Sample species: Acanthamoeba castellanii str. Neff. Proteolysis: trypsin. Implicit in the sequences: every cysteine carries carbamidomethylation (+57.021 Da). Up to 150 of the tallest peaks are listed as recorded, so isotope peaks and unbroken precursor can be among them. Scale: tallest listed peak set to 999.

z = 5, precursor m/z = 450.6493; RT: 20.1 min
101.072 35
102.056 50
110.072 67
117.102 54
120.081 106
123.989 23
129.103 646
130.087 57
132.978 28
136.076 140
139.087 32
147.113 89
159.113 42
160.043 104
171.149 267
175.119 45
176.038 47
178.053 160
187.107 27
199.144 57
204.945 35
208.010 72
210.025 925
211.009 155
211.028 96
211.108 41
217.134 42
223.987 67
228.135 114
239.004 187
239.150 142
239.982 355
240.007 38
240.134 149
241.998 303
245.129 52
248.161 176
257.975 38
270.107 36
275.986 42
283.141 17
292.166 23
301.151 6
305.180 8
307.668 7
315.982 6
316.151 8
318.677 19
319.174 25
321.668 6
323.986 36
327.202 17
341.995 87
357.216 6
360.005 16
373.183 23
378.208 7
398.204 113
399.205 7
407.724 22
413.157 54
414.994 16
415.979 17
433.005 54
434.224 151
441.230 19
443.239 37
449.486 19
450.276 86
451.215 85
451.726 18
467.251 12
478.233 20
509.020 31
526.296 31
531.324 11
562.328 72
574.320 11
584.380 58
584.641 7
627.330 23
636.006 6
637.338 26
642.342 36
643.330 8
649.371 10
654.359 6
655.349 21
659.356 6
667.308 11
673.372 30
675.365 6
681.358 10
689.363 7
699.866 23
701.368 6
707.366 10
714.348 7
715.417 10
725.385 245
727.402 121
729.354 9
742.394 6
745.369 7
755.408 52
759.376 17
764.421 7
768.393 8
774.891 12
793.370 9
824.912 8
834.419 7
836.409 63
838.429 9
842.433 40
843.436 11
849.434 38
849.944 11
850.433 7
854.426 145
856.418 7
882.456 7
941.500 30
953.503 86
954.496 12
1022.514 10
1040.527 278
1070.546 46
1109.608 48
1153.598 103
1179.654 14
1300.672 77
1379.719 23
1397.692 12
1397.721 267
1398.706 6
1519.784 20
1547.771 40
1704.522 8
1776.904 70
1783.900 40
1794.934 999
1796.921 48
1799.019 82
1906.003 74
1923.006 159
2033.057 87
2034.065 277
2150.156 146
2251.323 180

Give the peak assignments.
147.113 [y1+]; 248.161 [y2+]; 434.224 [y4+]; 562.328 [y5+]; 725.385 [y6+]; 854.426 [y7+]; 953.503 [y8+]; 1040.527 [y9+]; 1153.598 [y10+]; 1300.672 [y11+]; 1397.721 [y12+]; 849.434 [y15++]; 1794.934 [y16+]; 1923.006 [y17+]; 2150.156 [y19+]; 199.144 [b2+]; 327.202 [b3+]; 129.103 [y1-H2O+]; 130.087 [y1-NH3+]; 836.409 [y7-H2O+]; 1022.514 [y9-H2O+]; 642.342 [y11-NH3++]; 1379.719 [y12-H2O+]; 1776.904 [y16-H2O+]; 1906.003 [y17-NH3+]; 2033.057 [y18-H2O+]; 2034.065 [y18-NH3+]; 707.366 [b7-NH3+]; 171.149 [a2+]; 159.113 [int(SV-CO)]; 187.107 [int(SV)]; 217.134 [int(PF-CO)]; 228.135 [int(VQ)]; 245.129 [int(PF)]; 270.107 [int(PGD)]; 292.166 [int(YK)]; 301.151 [int(GDK)]; 316.151 [int(SVE)]; 398.204 [int(KPGD)]; 478.233 [int(EYKG)]; 101.072 [Imm-Q]; 102.056 [Imm-E]; 120.081 [Imm-F]; 136.076 [Imm-Y]; 399.205 [int(KPGD) isotope]

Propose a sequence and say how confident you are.
VVQKPGDKPFISVEYKGETK, 99%

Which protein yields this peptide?
High molecular weight heat shock protein (ACA1_387860, L8GG56), residues 94 to 113.

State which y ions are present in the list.
y1, y2, y4, y5, y6, y7, y8, y9, y10, y11, y12, y15, y16, y17 and y19.

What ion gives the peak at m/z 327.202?
What appears at m/z 327.202 is b3+, namely the first 3 residues (VVQ), charge 1+.